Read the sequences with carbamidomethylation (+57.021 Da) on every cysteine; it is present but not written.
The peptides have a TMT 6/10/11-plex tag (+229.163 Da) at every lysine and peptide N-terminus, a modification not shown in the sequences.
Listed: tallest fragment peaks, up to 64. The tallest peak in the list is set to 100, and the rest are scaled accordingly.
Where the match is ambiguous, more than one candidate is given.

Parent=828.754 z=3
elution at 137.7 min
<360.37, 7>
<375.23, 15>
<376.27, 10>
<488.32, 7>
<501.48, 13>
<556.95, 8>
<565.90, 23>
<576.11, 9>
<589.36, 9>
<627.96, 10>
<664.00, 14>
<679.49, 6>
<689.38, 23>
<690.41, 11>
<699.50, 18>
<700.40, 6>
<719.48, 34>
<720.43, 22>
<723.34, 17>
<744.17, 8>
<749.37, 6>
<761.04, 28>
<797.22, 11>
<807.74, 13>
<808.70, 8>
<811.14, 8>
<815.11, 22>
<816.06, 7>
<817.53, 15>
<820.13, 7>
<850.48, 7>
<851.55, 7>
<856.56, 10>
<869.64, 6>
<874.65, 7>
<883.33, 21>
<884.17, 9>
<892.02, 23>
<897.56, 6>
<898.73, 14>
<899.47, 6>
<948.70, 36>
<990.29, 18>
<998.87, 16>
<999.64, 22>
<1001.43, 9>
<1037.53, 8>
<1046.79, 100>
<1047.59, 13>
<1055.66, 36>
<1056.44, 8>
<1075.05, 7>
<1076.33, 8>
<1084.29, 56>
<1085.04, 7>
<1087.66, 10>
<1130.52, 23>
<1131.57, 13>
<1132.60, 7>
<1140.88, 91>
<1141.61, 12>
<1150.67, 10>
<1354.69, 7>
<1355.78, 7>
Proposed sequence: ASSDGPAGEEPVAGQEALTLGLW (very likely, 90%)
Chemical formula: C106[13C]4H171N26[15N]O38
Theoretical neutral mass: 2483.2383 Da
Share of listed intensity explained: 52%
Backbone bonds with an ion: 11 of 22
Protein: Ribonucleases P/MRP protein subunit POP1 (POP1, Q99575)
Neutral mass: 2483.240 Da
Order taken from the database: A1-E9, P11-V12, G14-E16
Assigned peaks:
<360.37, 7> <a(2)>
<375.23, 15> <y(3)>
<376.27, 10> <?>
<488.32, 7> <y(4)>
<501.48, 13> <b(9)++>
<556.95, 8> <?>
<565.90, 23> <?>
<576.11, 9> <?>
<589.36, 9> <y(5)>
<627.96, 10> <?>
<664.00, 14> <b(12)++>
<679.49, 6> <?>
<689.38, 23> <?>
<690.41, 11> <?>
<699.50, 18> <b(13)++>
<700.40, 6> <?>
<719.48, 34> <?>
<720.43, 22> <?>
<723.34, 17> <?>
<744.17, 8> <?>
<749.37, 6> <?>
<761.04, 28> <?>
<797.22, 11> <?>
<807.74, 13> <?>
<808.70, 8> <?>
<811.14, 8> <?>
<815.11, 22> <?>
<816.06, 7> <?>
<817.53, 15> <?>
<820.13, 7> <?>
<850.48, 7> <?>
<851.55, 7> <?>
<856.56, 10> <b(16)++>
<869.64, 6> <?>
<874.65, 7> <?>
<883.33, 21> <?>
<884.17, 9> <?>
<892.02, 23> <b(17)++>
<897.56, 6> <?>
<898.73, 14> <?>
<899.47, 6> <?>
<948.70, 36> <b(18)++>
<990.29, 18> <?>
<998.87, 16> <b(19)++>
<999.64, 22> <?>
<1001.43, 9> <b(9)>
<1037.53, 8> <?>
<1046.79, 100> <b(20)-H2O++>
<1047.59, 13> <?>
<1055.66, 36> <b(20)++>
<1056.44, 8> <?>
<1075.05, 7> <b(21)-H2O++>
<1076.33, 8> <?>
<1084.29, 56> <b(21)++>
<1085.04, 7> <?>
<1087.66, 10> <y(10)>
<1130.52, 23> <b(10)>
<1131.57, 13> <b(10) 13C>
<1132.60, 7> <?>
<1140.88, 91> <b(22)++>
<1141.61, 12> <y(11)-NH3>
<1150.67, 10> <?>
<1354.69, 7> <y(13)>
<1355.78, 7> <y(13) 13C>

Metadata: The origin of the sample is Homo sapiens. Sample details: fraction: 18. The enzyme used for digestion was trypsin. Tandem mass spectra were obtained on Orbitrap Fusion Lumos by means of CID fragmentation. MS2 resolution: low (0.5 m/z tolerance).